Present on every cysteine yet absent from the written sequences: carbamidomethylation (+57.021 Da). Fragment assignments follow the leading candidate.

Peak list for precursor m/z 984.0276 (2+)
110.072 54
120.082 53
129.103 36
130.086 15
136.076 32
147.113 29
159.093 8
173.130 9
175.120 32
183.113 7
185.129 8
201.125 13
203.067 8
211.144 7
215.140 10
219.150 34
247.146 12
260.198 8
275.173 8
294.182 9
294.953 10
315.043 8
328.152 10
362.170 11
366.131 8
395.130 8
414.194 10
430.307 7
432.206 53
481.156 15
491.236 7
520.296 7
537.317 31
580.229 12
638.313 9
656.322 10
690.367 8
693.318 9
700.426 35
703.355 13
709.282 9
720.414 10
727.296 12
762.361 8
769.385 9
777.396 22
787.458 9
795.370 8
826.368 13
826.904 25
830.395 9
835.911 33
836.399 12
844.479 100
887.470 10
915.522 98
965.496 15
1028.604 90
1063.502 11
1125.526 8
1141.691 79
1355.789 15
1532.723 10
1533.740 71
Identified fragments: {"y(8)": 844.479, "y(9)": 915.522, "y(10)": 1028.604, "y(11)": 1141.691, "imm F": 120.082, "y(1)-H2O": 129.103, "y(6)": 700.426, "a(2)": 219.150, "imm Y": 136.076, "y(1)": 147.113, "y(13)": 1355.789, "y(1)-NH3": 130.086, "internal DSYD": 481.156, "b(7)": 826.368, "b(2)": 247.146, "b(6)": 727.296, "b(3)": 362.170, "internal PTE": 328.152, "y(7)": 787.458, "b(6)-H2O": 709.282, "internal LA": 185.129, "internal DS": 203.067, "y(2)": 260.198, "internal DSY": 366.131}
Putative peptide: FVDSYDVILAGSPTELLK
Reliability: 99%
Elemental formula: C91H143N19O29
Precursor mass error: +5.5 ppm
Backbone bonds with an ion: 12 of 17
Organism: Homo sapiens

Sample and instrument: The sample was taken from Homo sapiens. The experiment used HCD for fragmentation.